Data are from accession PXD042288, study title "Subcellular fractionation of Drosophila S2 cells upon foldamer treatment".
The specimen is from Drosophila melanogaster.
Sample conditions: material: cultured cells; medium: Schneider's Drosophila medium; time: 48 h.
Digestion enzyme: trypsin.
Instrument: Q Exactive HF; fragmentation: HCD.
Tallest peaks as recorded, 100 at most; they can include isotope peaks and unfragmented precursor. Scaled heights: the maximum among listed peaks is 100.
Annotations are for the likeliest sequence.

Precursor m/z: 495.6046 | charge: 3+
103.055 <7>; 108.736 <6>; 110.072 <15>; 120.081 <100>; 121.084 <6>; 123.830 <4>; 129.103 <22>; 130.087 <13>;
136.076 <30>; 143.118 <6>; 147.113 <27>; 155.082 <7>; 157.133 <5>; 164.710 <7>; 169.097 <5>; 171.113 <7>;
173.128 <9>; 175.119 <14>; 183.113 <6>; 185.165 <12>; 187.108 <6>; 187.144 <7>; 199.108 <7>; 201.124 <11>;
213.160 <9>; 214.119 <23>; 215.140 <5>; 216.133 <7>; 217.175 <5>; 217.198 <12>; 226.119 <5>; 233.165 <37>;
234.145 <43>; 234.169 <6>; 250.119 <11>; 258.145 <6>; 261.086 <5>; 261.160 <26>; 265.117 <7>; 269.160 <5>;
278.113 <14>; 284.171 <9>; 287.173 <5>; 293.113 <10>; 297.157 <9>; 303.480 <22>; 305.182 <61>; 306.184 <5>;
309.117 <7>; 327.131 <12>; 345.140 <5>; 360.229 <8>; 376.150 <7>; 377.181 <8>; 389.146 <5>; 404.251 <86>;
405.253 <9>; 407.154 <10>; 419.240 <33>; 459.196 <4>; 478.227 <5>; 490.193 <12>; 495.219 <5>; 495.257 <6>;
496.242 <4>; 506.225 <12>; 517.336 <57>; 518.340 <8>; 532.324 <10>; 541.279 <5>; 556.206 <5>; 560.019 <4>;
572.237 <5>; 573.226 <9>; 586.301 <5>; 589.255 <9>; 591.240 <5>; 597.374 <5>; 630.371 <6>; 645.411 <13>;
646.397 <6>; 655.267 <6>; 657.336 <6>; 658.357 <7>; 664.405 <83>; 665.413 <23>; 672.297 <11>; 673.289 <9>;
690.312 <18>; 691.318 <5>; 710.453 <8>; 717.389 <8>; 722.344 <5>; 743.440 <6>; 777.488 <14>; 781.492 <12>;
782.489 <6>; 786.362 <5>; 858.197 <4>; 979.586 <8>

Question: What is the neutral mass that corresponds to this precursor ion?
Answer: 1483.792 Da, obtained as 3 × (m/z − 1.00728).

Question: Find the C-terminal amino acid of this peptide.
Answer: K, that is, lysine.

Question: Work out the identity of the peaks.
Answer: 120.08 -> immonium F, 121.08 -> immonium F isotope, 129.10 -> y1-H2O, 130.09 -> y1-NH3, 136.08 -> immonium Y, 143.12 -> int. VA-CO, 147.11 -> y1, 171.11 -> int. VA, 185.17 -> int. IV-CO, 187.14 -> int. TL-CO, 213.16 -> int. IV, 214.12 -> b2, 215.14 -> int. TL, 216.13 -> y2-H2O, 233.17 -> int. LF-CO, 234.15 -> y2, 234.17 -> int. LF-CO isotope, 250.12 -> int. NY-CO, 258.15 -> int. VAS, 261.16 -> int. LF, 265.12 -> int. YE-CO, 278.11 -> int. NY, 287.17 -> y3-H2O, 293.11 -> int. YE, 305.18 -> y3, 306.18 -> y3 isotope, 360.23 -> int. FIV, 377.18 -> b3, 389.15 -> int. NYE-H2O, 404.25 -> y4, 405.25 -> y4 isotope, 407.15 -> int. NYE, 478.23 -> a4, 506.23 -> b4, 517.34 -> y5, 518.34 -> y5 isotope, 646.40 -> y6-H2O, 664.41 -> y6, 665.41 -> y6 isotope, 690.31 -> b6-H2O, 691.32 -> b6-H2O isotope, 777.49 -> y7, 979.59 -> y9

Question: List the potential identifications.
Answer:
1. VNYETTLFIVASK (confidence 0.99)

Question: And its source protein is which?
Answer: Glucose-6-phosphate isomerase (Pgi, P52029), residues 203 to 215.

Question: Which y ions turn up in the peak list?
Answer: y1, y2, y3, y4, y5, y6, y7 and y9.